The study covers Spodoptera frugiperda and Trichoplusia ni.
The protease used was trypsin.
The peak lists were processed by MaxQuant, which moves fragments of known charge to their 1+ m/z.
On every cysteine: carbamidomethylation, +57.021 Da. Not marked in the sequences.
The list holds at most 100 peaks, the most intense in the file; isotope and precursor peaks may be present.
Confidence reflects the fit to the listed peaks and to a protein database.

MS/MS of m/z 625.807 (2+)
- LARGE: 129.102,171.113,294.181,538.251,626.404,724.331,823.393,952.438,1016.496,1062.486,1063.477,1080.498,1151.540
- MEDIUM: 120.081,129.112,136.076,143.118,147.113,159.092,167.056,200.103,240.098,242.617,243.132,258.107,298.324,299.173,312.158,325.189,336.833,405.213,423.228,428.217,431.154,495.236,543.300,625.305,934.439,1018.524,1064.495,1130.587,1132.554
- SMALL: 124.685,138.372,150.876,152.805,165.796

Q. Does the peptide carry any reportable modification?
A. No reportable modification.

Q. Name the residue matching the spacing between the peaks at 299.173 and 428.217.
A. For a gap of 129.044, the match is glutamate (E), with residue mass 129.043.

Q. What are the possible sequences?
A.
1. VAQEVWDEFK, 99%

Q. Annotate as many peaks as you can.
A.
| m/z | ion |
|---|---|
| 120.081 | imm F |
| 129.102 | y1-H2O |
| 143.118 | a2 |
| 147.113 | y1 |
| 159.092 | imm W |
| 171.113 | b2 |
| 200.103 | internal AQ |
| 240.098 | internal QE-H2O |
| 258.107 | internal QE |
| 294.181 | y2 |
| 299.173 | b3 |
| 405.213 | y3-H2O |
| 423.228 | y3 |
| 428.217 | b4 |
| 431.154 | internal WDE |
| 538.251 | y4 |
| 724.331 | y5 |
| 823.393 | y6 |
| 934.439 | y7-H2O |
| 952.438 | y7 |
| 1062.486 | y8-H2O |
| 1080.498 | y8 |
| 1151.540 | y9 |

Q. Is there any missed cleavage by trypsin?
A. None.

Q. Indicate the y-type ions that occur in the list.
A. y1, y2, y3, y4, y5, y6, y7, y8 and y9.

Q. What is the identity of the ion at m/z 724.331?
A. The peak at m/z 724.331 is assigned to y5, which represents the last 5 residues (WDEFK), charge 1+.

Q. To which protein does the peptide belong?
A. Akirin-like (LOC113502274, A0A7E5WFV3, Trichoplusia ni), residues 63 to 72.